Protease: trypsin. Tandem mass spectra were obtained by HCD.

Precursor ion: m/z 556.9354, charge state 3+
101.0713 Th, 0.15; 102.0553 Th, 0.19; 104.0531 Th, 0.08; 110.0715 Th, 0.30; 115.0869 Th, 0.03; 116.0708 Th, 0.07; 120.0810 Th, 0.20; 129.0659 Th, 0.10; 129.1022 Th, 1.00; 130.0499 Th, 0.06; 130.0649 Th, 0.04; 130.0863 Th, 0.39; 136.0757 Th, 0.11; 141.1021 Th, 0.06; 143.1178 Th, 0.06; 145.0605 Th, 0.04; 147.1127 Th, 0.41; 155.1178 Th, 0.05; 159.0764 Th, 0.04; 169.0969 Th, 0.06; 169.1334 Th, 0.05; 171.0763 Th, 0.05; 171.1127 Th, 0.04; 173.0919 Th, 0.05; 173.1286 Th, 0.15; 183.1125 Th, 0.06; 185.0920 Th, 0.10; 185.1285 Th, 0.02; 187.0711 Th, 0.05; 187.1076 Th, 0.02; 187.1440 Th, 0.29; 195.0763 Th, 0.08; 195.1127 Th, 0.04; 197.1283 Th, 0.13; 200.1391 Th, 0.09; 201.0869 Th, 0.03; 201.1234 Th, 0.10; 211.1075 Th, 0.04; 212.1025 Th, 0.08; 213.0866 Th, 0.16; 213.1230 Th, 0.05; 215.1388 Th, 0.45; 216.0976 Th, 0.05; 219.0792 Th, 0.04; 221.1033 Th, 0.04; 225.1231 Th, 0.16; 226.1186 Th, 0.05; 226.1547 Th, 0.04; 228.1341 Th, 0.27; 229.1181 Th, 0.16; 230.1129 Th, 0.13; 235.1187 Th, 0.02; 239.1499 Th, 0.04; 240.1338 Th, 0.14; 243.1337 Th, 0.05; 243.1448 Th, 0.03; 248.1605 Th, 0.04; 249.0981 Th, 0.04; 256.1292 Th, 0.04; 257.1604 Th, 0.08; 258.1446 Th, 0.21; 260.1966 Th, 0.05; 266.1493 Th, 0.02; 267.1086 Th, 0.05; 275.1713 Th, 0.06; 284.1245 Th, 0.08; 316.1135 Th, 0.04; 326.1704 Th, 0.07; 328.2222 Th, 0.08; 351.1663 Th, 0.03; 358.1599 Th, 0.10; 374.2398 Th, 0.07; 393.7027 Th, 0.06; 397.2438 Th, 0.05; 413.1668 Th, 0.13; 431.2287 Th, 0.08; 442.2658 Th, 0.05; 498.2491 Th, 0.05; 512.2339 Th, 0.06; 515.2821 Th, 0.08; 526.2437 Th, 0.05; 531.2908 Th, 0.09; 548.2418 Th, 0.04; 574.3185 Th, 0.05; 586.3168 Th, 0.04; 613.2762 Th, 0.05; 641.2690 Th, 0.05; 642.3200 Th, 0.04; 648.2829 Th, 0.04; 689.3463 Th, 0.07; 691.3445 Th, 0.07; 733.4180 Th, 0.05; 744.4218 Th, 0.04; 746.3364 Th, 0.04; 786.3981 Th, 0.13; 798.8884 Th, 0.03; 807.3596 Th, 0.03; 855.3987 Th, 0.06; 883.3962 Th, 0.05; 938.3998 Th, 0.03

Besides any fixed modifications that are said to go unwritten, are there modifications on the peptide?
Yes, the peptide has acetylation on the N-terminus.

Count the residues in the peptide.
The peptide is 14 residues long.

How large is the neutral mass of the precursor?
The expression (m/z − 1.00728) × 3 evaluates to 1667.784 Da.

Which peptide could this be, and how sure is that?
(ac)-SLDMKEHPDAEVQK
ID confidence: 0.99
Competing matches: nothing close

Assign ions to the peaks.
m/z 129.1022: y1-H2O
m/z 215.1388: a2
m/z 147.1127: y1
m/z 130.0863: y1-NH3
m/z 110.0715: immonium H
m/z 258.1446: y2-NH3
m/z 102.0553: a1
m/z 225.1231: b2-H2O
m/z 101.0713: immonium Q
m/z 786.3981: y7
m/z 413.1668: internal PDAE
m/z 358.1599: b3
m/z 257.1604: y2-H2O
m/z 284.1245: internal PDA
m/z 104.0531: immonium M
m/z 374.2398: y3
m/z 689.3463: y6
m/z 130.0499: b1
m/z 393.7027: y7^2+
m/z 855.3987: a7
m/z 275.1713: y2
m/z 512.2339: internal PDAEV
m/z 883.3962: b7
m/z 574.3185: y5
m/z 526.2437: internal MKEH
m/z 243.1337: b2
m/z 548.2418: b9^2+
m/z 316.1135: internal DAE
m/z 648.2829: b11^2+
m/z 746.3364: b6

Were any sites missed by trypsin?
Missed cleavages: 1; C-terminal to K5.

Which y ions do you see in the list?
y1, y2, y3, y5, y6 and y7.